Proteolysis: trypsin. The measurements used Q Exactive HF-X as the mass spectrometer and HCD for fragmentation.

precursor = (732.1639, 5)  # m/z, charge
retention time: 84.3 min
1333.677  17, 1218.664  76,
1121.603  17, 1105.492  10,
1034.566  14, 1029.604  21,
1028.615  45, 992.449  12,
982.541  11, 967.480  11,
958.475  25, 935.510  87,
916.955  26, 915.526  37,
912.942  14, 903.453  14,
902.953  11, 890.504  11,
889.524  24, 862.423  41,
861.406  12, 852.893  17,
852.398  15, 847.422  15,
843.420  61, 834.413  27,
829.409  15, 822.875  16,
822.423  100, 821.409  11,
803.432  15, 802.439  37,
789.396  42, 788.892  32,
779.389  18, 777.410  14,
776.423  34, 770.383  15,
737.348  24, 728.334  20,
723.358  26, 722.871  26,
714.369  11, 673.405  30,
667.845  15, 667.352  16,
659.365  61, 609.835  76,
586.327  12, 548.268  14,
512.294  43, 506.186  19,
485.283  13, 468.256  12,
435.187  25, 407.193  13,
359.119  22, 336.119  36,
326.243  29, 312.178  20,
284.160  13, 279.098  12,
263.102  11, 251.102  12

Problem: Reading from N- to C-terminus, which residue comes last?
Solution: Arginine (R)

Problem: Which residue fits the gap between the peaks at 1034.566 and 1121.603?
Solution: The residue matching the gap of 87.037 is serine (S), residue mass 87.032.

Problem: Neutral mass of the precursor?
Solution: 3655.783 Da, from (m/z − 1.00728) × 5.

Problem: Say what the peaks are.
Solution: 312.178 [y2+], 512.294 [y4+], 659.365 [y5+], 822.423 [y6+], 935.510 [y7+], 468.256 [y7++], 1034.566 [y8+], 1121.603 [y9+], 1218.664 [y10+], 609.835 [y10++], 1333.677 [y11+], 667.352 [y11++], 788.892 [y13++], 862.423 [y14++], 912.942 [y15++], 326.243 [b3+], 779.389 [b14++], 843.420 [b15++], 916.955 [b16++], 967.480 [b17++], 722.871 [y12-NH3++], 770.383 [b14-H2O++], 834.413 [b15-H2O++], 958.475 [b17-H2O++], 263.102 [FD internal], 284.160 [PSV internal], 359.119 [DQD internal], 506.186 [FDQD internal], 789.396 [y13++ M+1]

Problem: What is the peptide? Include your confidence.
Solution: VLIVDWDVHHGQGTQFTFDQDPSVLYFSIHR
How sure: firm
Probable co-eluting peptide: DYGVLLEGSGLALR [z=2] - 279.098 [b2+], 336.119 [b3+], 435.187 [b4+], 548.268 [b5+], 802.439 [y8+], 847.422 [b8+], 915.526 [y9+]